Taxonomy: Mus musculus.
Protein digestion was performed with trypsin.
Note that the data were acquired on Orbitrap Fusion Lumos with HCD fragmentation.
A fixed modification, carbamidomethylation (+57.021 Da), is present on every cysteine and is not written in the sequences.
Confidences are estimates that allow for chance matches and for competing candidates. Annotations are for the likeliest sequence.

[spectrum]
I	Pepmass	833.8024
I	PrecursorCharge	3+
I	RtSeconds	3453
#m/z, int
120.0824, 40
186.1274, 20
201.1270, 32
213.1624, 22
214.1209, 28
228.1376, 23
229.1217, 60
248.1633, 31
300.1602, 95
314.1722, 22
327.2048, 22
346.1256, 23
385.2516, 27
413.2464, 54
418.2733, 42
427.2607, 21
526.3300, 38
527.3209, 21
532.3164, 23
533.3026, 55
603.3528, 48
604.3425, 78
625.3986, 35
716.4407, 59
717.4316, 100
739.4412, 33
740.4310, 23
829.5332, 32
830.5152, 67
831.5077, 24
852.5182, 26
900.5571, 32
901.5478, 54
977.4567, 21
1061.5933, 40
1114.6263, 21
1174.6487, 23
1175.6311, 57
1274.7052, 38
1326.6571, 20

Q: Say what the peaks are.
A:
300.16 → b3
229.12 → b2
716.44 → y7
413.25 → b4
603.35 → y6
418.27 → y4
120.08 → imm(F)
526.33 → b5
625.40 → b6
739.44 → b7
201.13 → a2
829.53 → y8
900.56 → y9
248.16 → y2
214.12 → internal-VN
385.25 → a4
852.52 → b8
532.32 → y5
228.14 → internal-NI
1174.65 → y11
213.16 → internal-LV
327.20 → internal-LVN
314.17 → internal-EAI
427.26 → internal-EAIL
186.13 → internal-VN-28

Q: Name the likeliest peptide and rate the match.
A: VEAILVNIFGGIVNCAIIANGITK 0.99